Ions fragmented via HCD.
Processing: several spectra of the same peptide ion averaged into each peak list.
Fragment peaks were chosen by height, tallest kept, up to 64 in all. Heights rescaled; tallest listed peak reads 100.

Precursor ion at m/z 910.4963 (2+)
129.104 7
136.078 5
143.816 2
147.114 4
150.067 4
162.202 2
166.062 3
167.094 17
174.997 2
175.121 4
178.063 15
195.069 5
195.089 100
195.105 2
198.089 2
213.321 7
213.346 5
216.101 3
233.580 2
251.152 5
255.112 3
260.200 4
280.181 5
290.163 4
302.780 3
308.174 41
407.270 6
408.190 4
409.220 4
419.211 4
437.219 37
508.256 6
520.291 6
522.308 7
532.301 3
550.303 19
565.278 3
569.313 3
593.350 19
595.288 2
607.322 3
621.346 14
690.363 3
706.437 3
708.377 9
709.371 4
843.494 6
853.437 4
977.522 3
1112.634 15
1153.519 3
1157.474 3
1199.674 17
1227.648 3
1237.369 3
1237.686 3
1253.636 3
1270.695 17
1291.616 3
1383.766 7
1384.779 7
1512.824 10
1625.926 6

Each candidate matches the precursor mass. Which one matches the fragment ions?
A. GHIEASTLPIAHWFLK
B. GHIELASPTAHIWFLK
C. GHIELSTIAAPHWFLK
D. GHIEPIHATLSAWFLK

Candidate B: GHIELASPTAHIWFLK. Looking at matched b and y ions, we get 13 for A, 20 for B, 13 for C and 11 for D.

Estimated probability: 99%
Assigned peaks: y(1) at 147.114 | y(2) at 260.200 | y(3) at 407.270 | y(4) at 593.350 | y(5) at 706.437 | y(6) at 843.494 | y(9) at 1112.634 | y(10) at 1199.674 | y(11) at 1270.695 | y(12) at 1383.766 | y(13) at 1512.824 | y(14) at 1625.926 | b(2) at 195.089 | b(3) at 308.174 | b(4) at 437.219 | b(5) at 550.303 | b(6) at 621.346 | b(7) at 708.377 | b(10) at 977.522 | b(12) at 1227.648 | y(1)-H2O at 129.104 | b(3)-H2O at 290.163 | b(4)-H2O at 419.211 | b(5)-H2O at 532.301 | b(7)-H2O at 690.363 | a(2) at 167.094 | a(3) at 280.181 | a(4) at 409.220 | a(5) at 522.308 | internal HI at 251.152 | internal PTAHI at 520.291 | b(7) iso1 at 709.371 | y(12) iso1 at 1384.779